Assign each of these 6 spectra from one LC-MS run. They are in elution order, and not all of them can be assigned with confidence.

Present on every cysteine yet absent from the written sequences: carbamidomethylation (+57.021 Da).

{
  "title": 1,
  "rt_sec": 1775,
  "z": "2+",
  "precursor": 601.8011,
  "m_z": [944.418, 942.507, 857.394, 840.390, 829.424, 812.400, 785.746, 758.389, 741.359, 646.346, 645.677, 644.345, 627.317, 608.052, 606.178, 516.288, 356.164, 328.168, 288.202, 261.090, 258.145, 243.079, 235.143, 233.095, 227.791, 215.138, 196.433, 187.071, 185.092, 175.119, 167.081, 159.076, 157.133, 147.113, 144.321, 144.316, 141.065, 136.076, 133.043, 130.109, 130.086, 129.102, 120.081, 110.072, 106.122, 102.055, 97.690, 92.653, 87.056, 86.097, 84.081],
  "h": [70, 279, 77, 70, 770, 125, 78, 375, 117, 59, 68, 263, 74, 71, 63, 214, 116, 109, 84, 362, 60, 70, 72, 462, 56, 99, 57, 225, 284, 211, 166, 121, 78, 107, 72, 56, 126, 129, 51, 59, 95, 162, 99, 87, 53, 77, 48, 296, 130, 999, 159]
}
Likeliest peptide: EMIANQNNLR (0.99)
Elemental formula: C48H83N17O17S
Calculated monoisotopic mass: 1201.5874 Da
Share of listed intensity explained: 58%
Source protein: Leucine--tRNA ligase, cytoplasmic (LARS1, A0A671UWT6)
Location: 786-795
Interpreted peaks: 86.097 L/I immonium, 829.424 y7, 233.095 a2, 758.389 y6, 261.090 b2, 942.507 y8, 644.345 y5, 516.288 y4, 175.119 y1, 87.056 N immonium, 812.400 y7-NH3, 741.359 y6-NH3, 356.164 b3-H2O, 288.202 y2, 102.055 a1, 627.317 y5-NH3, 243.079 b2-H2O

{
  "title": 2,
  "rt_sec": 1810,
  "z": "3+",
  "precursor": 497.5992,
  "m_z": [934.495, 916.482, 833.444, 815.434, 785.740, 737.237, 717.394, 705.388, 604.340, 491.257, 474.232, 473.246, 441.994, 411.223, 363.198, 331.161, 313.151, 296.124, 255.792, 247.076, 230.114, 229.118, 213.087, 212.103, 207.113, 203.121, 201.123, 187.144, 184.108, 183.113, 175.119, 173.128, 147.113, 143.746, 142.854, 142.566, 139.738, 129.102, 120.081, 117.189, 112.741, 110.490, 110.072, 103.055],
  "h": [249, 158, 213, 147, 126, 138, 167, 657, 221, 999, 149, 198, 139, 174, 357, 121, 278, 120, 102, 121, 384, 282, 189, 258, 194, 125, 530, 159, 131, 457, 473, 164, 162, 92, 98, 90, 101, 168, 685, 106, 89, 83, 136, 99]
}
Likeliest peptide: EVVTQTQTLQTSR (0.99)
Elemental formula: C61H107N19O24
Calculated monoisotopic mass: 1489.7736 Da
Share of listed intensity explained: 58%
Source protein: Keratin, type I cytoskeletal 13-like (LOC115575999, A0A671WCZ8)
Location: 300-312
Interpreted peaks: 491.257 y4, 705.388 y6, 201.123 a2, 175.119 y1, 230.114 internal TQ, 363.198 y3, 229.118 b2, 313.151 internal TQT-H2O, 212.103 internal TQ-H2O, 934.495 y8, 604.340 y5, 833.444 y7, 473.246 y4-H2O, 411.223 b4-H2O, 916.482 y8-H2O, 474.232 y4-NH3, 815.434 y7-H2O, 331.161 internal TQT

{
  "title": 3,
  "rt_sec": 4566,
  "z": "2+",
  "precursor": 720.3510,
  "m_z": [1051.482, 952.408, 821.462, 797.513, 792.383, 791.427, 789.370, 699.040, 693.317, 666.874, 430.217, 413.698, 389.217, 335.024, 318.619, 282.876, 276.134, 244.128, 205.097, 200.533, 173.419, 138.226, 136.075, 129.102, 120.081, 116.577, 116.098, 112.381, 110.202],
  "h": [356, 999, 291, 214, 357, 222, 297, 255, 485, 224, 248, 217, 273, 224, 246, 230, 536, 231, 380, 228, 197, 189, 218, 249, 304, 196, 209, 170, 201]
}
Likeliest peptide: GFALVCVGSEASSR (0.90)
Elemental formula: C60H98N18O21S
Calculated monoisotopic mass: 1438.6875 Da
Share of listed intensity explained: 46%
Source protein: Cleavage and polyadenylation specificity factor subunit 6 (CPSF6, A0A671VVN9)
Location: 125-138
Interpreted peaks: 952.408 y9, 276.134 b3, 693.317 y7, 205.097 b2, 792.383 y8, 1051.482 y10, 120.081 F immonium, 389.217 b4, 244.128 internal VGS

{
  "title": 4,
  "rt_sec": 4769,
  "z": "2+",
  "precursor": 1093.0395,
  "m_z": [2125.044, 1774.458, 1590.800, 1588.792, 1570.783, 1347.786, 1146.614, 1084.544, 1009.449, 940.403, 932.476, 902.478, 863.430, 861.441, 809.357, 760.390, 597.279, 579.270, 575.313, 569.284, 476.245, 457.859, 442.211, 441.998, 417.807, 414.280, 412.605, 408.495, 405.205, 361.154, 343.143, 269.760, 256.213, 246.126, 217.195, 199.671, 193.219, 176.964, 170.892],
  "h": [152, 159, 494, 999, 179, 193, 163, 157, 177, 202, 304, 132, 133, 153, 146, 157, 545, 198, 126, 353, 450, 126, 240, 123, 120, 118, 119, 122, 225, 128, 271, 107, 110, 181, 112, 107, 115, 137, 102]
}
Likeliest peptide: CLSVHPDMVTIATGQVAGNSK (0.99)
Elemental formula: C91H153N27O31S2
Calculated monoisotopic mass: 2184.0667 Da
Share of listed intensity explained: 63%
Source protein: EMAP like 2 (EML2, A0A671WED7)
Location: 260-280
Interpreted peaks: 1588.792 y16, 597.279 b5, 476.245 y5, 569.284 a5, 932.476 y10, 343.143 b3-H2O, 442.211 b4-H2O, 405.205 y4, 940.403 b8, 579.270 b5-H2O, 246.126 a2, 1570.783 y16-H2O, 1146.614 y12, 760.390 y8, 861.441 y9, 809.357 b7, 863.430 y17^2+, 361.154 b3, 575.313 y6

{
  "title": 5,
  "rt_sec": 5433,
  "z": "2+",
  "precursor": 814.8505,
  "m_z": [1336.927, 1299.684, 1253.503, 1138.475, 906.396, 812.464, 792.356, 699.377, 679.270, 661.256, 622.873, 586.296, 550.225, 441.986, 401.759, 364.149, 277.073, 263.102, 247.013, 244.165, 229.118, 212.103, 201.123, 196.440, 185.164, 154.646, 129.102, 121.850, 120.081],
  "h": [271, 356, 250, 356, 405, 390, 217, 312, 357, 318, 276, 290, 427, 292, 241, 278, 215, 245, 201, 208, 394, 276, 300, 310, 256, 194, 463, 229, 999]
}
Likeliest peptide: LDFDTMNLEENCK (0.99)
Elemental formula: C67H105N17O26S2
Calculated monoisotopic mass: 1627.6858 Da
Share of listed intensity explained: 54%
Source protein: Suppressor of tumorigenicity 14 protein homolog (st14a, A0A671XMG9)
Location: 250-262
Interpreted peaks: 120.081 F immonium, 129.102 y1-H2O, 550.225 y4, 906.396 y7, 229.118 b2, 679.270 y5, 1138.475 y9, 661.256 y5-H2O, 201.123 a2, 364.149 internal FDT, 1253.503 y10, 263.102 internal DF, 792.356 y6

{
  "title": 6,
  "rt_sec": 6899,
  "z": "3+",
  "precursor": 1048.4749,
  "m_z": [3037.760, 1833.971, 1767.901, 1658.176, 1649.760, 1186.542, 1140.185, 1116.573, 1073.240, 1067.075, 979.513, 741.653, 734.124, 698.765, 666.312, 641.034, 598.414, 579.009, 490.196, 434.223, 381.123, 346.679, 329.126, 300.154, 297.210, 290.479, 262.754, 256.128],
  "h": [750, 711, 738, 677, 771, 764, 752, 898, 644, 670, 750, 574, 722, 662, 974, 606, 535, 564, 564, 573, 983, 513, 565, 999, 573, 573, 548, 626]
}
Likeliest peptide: YGCLNDVQVSCVVSGSCAAHSLLMTTEGK (0.60)
Interpreted peaks: 381.123 b3, 666.312 y6, 1116.573 y10, 1649.760 y16, 979.513 y9, 434.223 y4

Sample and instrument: The sample originates from Sparus aurata. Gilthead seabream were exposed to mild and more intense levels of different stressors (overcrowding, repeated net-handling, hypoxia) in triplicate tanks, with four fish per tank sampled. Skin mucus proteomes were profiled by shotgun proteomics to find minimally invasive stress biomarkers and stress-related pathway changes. Sample details: material: skin mucus; treatment: hypoxia. For digestion, trypsin was used. The instrument was Q Exactive.